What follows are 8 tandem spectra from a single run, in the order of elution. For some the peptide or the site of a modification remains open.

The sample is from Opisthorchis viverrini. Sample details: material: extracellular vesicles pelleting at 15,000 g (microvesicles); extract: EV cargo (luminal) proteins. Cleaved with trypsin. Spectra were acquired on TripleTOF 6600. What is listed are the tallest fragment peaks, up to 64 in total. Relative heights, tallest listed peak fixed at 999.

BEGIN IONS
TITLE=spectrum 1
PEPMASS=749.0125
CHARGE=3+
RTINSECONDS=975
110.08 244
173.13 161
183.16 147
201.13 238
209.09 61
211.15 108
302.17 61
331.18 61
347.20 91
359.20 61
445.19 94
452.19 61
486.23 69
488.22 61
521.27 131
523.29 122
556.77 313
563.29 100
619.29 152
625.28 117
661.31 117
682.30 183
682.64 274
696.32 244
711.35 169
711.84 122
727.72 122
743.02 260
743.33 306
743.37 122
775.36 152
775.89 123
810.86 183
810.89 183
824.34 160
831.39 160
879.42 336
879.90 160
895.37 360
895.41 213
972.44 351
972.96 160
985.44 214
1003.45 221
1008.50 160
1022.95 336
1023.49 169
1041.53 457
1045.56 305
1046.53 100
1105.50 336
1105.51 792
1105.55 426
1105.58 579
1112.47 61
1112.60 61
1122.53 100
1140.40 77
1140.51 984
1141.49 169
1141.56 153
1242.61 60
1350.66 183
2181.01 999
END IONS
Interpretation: SLTGEHAGSYHPLANM[Oxidation]SEATR (firm)
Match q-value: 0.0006
Precursor neutral mass: 2244.016 Da
Peak assignments: 563.29: y5, 895.41: y8 +ANM[Oxidation], 1008.50: y9 +L, 1105.51: y10 +P, 1242.61: y11 +H, 775.36: y14 2+ +GSY, 810.89: y15 2+ +A, 879.42: y16 2+ +H, 972.44: y18 2+ +GE, 1022.95: y19 2+ +T, 201.13: b2 +SL, 302.17: b3 +T, 359.20: b4 +G, 1003.45: b10, 1140.51: b11 +H, 619.29: b12 2+ +P, 1350.66: b13 +L, 711.35: b14 2+ +A, 985.44: b19 2+, 173.13: a2, 743.02: precursor-H2O 3+, 743.33: precursor-NH3 3+, 445.19: internal-GSYH

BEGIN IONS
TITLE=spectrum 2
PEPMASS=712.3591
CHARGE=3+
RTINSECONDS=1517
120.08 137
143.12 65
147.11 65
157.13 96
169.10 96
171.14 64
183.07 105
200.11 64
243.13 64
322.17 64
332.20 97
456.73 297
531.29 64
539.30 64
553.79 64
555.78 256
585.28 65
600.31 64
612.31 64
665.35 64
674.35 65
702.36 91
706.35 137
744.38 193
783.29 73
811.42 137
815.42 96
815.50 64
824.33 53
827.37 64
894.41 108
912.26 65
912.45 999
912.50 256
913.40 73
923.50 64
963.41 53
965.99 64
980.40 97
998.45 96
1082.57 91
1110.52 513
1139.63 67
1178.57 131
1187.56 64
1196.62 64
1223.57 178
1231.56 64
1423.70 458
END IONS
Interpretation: IVHEGQFQNGLPAGTYTFR (good)
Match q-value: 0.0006
Precursor neutral mass: 2134.055 Da
Peak assignments: 744.38: y6, 815.42: y7 +A, 912.45: y8 +P, 456.73: y8 2+, 1082.57: y10 +GL, 1196.62: y11 +N, 811.42: b7, 1110.52: b10 +QNG, 555.78: b10 2+, 612.31: b11 2+ +L, 1178.57: y11-H2O, 706.35: precursor-H2O 3+, 169.10: internal-PA, 120.08: imm. F

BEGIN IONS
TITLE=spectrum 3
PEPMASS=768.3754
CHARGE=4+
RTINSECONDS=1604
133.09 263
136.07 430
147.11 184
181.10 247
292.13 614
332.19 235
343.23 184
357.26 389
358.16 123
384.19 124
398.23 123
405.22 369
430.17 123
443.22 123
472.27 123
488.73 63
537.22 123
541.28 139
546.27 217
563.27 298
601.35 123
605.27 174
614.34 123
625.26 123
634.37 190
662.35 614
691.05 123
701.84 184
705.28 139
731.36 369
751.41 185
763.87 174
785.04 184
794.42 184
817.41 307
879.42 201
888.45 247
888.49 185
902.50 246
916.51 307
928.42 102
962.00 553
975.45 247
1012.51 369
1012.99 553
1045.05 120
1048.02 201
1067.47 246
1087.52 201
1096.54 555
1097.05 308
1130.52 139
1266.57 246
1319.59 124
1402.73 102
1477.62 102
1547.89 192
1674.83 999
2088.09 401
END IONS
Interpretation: YQITGVGC[Carbamidomethyl]PATFTSANSYVHVGC[Carbamidomethyl]KDPLK (good)
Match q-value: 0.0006
Precursor neutral mass: 3069.472 Da
Peak assignments: 147.11: y1 +K, 357.26: y3 +PL, 472.27: y4 +D, 916.51: y8, 1402.73: y12, 1674.83: y15 +SAN, 888.45: y16 2+ +T, 1012.51: y18 2+ +TF, 1048.02: y19 2+ +A, 1096.54: y20 2+ +P, 731.36: y20 3+, 292.13: b2 +YQ, 405.22: b3 +I, 662.35: b6 +TGV, 975.45: b27 3+, 879.42: y16-H2O 2+, 1087.52: y20-H2O 2+, 1130.52: b11-H2O, 763.87: precursor-H2O 4+, 136.07: imm. Y

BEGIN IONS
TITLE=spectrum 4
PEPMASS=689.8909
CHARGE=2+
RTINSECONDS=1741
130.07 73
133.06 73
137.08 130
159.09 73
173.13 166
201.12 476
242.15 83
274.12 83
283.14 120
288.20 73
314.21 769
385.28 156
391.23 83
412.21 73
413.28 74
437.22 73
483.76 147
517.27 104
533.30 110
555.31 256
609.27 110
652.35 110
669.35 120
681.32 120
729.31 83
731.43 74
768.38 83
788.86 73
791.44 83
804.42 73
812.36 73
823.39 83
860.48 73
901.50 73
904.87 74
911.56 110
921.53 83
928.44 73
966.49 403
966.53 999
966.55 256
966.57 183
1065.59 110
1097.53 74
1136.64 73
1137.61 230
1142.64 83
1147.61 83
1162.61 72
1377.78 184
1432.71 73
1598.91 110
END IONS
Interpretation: SLLVPSLNPPVDK (good)
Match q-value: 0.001
Precursor neutral mass: 1377.767 Da
Peak assignments: 555.31: y5, 669.35: y6 +N, 966.53: y9 +PSL, 483.76: y9 2+, 1065.59: y10 +V, 533.30: y10 2+, 201.12: b2 +SL, 314.21: b3 +L, 413.28: b4 +V, 921.53: b9, 173.13: a2, 385.28: a4

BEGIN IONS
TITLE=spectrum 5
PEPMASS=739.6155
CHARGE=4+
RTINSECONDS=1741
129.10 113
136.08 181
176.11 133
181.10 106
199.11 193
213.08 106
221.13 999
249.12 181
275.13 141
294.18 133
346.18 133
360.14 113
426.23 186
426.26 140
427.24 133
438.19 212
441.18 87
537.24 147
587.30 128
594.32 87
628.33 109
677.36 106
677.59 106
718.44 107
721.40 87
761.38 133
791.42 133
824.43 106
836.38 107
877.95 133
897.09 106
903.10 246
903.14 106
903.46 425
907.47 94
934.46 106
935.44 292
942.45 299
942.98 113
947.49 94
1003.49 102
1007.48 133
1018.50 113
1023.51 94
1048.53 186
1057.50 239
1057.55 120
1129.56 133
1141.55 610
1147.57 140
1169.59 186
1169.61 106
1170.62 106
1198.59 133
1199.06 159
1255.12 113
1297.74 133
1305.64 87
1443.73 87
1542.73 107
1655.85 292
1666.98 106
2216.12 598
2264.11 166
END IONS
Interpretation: TFPTINPATEEVIC[Carbamidomethyl]HVQEGDVEDVKK (good)
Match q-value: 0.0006
Precursor neutral mass: 2954.433 Da
Peak assignments: 1018.50: y9, 1542.73: y13, 877.95: y15 2+ +VI, 942.45: y16 2+ +E, 1057.50: y18 2+ +TE, 1141.55: y20 2+ +PA, 761.38: y20 3+, 1198.59: y21 2+ +N, 1255.12: y22 2+ +I, 1305.64: y23 2+ +T, 903.10: y24 3+ +P, 677.59: y24 4+, 249.12: b2 +TF, 346.18: b3 +P, 129.10: y1-H2O, 1129.56: y10-NH3, 2264.11: y20-H2O, 824.43: b8-H2O, 221.13: a2

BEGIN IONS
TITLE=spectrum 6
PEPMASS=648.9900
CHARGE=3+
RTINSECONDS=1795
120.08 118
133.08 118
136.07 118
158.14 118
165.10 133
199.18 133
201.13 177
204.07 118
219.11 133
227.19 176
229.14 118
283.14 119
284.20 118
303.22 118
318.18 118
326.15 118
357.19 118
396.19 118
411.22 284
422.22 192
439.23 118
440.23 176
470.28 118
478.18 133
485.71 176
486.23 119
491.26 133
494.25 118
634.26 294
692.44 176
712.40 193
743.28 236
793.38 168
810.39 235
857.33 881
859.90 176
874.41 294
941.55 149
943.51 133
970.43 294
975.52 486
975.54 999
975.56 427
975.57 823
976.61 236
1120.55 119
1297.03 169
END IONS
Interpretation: EGDETPGGNIPADVVFTVK (tentative)
Precursor neutral mass: 1943.948 Da
Peak assignments: 692.44: y6, 975.56: y9 +PAD, 743.28: b8, 857.33: b9 +N, 970.43: b10 +I, 326.15: internal-PGGN, 120.08: imm. F

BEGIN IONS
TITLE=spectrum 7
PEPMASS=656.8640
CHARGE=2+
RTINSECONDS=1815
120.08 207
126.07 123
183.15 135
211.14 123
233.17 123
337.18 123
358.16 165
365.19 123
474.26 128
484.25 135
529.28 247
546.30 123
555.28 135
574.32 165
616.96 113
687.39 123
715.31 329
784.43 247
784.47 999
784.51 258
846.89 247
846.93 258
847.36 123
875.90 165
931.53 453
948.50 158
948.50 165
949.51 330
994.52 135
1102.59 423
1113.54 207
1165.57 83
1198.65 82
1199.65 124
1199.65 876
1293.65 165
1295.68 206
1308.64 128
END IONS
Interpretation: LPGNFPLLTGQR (good)
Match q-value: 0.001
Precursor neutral mass: 1311.713 Da
Peak assignments: 574.32: y5, 784.47: y7 +PL, 931.53: y8 +F, 1102.59: y10 +GN, 1199.65: y11 +P, 211.14: b2 +LP, 529.28: b5 +GNF, 183.15: a2, 120.08: imm. F

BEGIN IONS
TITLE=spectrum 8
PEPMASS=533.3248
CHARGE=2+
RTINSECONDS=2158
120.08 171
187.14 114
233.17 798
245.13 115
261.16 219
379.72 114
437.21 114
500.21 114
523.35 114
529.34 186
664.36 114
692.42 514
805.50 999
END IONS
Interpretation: FLIYQLLR (fair)
Precursor neutral mass: 1064.635 Da
Peak assignments: 529.34: y4, 692.42: y5 +Y, 805.50: y6 +I, 261.16: b2 +FL, 233.17: a2, 120.08: imm. F